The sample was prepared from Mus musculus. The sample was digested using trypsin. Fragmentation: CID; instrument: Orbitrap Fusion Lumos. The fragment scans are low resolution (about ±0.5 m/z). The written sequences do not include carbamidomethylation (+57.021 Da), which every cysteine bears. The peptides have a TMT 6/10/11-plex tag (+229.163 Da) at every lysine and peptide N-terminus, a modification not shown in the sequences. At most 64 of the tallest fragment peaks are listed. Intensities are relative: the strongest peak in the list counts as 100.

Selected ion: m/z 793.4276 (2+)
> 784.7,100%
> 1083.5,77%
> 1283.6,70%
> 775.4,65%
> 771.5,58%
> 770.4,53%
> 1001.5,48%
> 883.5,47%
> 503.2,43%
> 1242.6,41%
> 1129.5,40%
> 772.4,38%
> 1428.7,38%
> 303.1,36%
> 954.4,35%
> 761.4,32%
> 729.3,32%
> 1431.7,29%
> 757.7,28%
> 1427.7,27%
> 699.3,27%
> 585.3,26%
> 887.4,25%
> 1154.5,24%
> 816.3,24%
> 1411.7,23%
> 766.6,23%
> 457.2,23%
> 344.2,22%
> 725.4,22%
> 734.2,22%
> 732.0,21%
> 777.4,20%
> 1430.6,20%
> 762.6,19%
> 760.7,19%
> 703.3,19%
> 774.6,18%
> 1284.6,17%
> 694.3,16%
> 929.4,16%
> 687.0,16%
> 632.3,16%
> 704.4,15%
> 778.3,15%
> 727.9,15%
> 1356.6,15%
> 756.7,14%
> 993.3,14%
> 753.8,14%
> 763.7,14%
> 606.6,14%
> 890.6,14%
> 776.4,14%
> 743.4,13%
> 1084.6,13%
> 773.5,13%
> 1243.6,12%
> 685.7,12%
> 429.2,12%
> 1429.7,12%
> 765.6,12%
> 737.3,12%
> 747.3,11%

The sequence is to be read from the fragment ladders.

The precursor ion (m/z 793.4276, charge 2+) has a neutral mass of 1584.841 Da.

y ions: C-terminus first, starting mass water plus a proton (19.018):
y2 303.1: +284.1 = a gap, perhaps F + H, or H + M(+15.99), or Q + R
y4 503.2: +200.1 = a gap, perhaps A + E, or L/I + S, or T + V
y5 632.3: +129.1 = E
y6 703.3: +71.0 = A
y7 816.3: +113.0 = L/I
y8 887.4: +71.1 = A
y9 1001.5: +114.1 = N
y10 1129.5: +128.0 = Q
y11 1242.6: +113.1 = L/I
Interval from the last y ion to the full peptide (MH+): 343.2 = N with the terminal +229.16

The b series goes from the N-terminus, and its starting value is a proton (1.007):
b1 344.2: +343.2 = N with the terminal +229.16
b2 457.2: +113.0 = L/I
b3 585.3: +128.1 = Q
b4 699.3: +114.0 = N
b5 770.4: +71.1 = A
b6 883.5: +113.1 = L/I
b7 954.4: +70.9 = A
b8 1083.5: +129.1 = E
b9 1154.5: +71.0 = A
b10 1283.6: +129.1 = E
b11 1411.7: +128.1 = Q
The whole peptide (MH+ - H2O) lies 156.1 above the last b ion, matching R

NLQNAIAEAEQR is the matched peptide, and its calculated mass is 1584.842 Da. Note that the steps do not separate L from I.

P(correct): 0.99
Ion assignments: y2 (303.1) | b1 (344.2) | a2 (429.2) | b2 (457.2) | y4 (503.2) | b3 (585.3) | y5 (632.3) | b4 (699.3) | y6 (703.3) | b5 (770.4) | precursor-H2O²⁺ (784.7) | y7 (816.3) | b6 (883.5) | y8 (887.4) | b7 (954.4) | y9 (1001.5) | b8 (1083.5) | b8 iso1 (1084.6) | y10 (1129.5) | b9 (1154.5) | y11 (1242.6) | y11 iso1 (1243.6) | b10 (1283.6) | b10 iso1 (1284.6) | b11 (1411.7)